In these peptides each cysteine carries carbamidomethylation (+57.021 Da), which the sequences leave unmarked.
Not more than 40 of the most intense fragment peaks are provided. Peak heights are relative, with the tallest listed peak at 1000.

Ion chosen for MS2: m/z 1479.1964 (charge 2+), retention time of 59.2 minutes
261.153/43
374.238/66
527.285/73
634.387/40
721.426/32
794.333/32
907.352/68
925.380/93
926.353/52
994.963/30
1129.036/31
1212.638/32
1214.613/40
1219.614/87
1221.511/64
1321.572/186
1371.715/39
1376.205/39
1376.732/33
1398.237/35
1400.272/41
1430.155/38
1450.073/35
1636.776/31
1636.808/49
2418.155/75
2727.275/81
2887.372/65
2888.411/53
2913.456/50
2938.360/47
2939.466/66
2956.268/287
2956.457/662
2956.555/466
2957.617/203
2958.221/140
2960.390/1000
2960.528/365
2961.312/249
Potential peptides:
1. EYTAQSNMPEAVPFEGLEQDSFIIGGK (0.90)
Chemical formula: C131H197N31O45S
Mass error: -0.6 ppm
Neutral mass: 2956.378 Da
Assigned peaks: 261.15 y3; 374.24 y4; 634.39 y6; 721.43 y7; 794.33 b7; 907.35 b8-H2O; 925.38 b8; 1321.57 b12; 1636.81 y15

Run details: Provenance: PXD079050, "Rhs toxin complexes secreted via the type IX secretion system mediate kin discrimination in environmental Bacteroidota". Organism of origin: Chryseobacterium nematophagum. Sample conditions: material: culture supernatant (secreted proteins); time: overnight culture; extract: TCA precipitation. Cleavage enzyme: trypsin. Source instrument: timsTOF HT.